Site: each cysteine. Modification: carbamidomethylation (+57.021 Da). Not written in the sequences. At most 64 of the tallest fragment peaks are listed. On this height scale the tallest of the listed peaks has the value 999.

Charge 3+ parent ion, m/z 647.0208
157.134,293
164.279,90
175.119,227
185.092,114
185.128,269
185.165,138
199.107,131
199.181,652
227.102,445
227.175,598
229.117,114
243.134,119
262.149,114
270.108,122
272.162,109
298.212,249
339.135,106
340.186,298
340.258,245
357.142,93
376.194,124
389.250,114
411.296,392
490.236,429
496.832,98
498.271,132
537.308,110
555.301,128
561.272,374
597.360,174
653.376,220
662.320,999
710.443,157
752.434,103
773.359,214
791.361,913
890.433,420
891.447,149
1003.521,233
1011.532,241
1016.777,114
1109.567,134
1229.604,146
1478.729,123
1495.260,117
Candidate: LLLAIGEPELVETANNSR - 0.99
Elemental formula: C84H143N23O29 | Calculated mass: 1938.0422 Da | Bond coverage: 13 of 17 | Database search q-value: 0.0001 | Observed mass: 1938.041 Da
Assigned peaks: 175.12 is y(1); 262.15 is y(2); 376.19 is y(3); 490.24 is y(4); 561.27 is y(5); 662.32 is y(6); 791.36 is y(7); 890.43 is y(8); 1003.52 is y(9); 1229.60 is y(11); 227.18 is b(2); 340.26 is b(3); 411.30 is b(4); 710.44 is b(7); 773.36 is y(7)-H2O; 199.18 is a(2); 157.13 is int(LA-CO); 185.13 is int(LA); 199.11 is int(EP-CO); 227.10 is int(EP); 229.12 is int(VE); 243.13 is int(EL); 298.21 is int(LLA); 340.19 is int(PEL)

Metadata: Digestion: trypsin. Fragmentation was carried out by HCD, with Q Exactive as the instrument.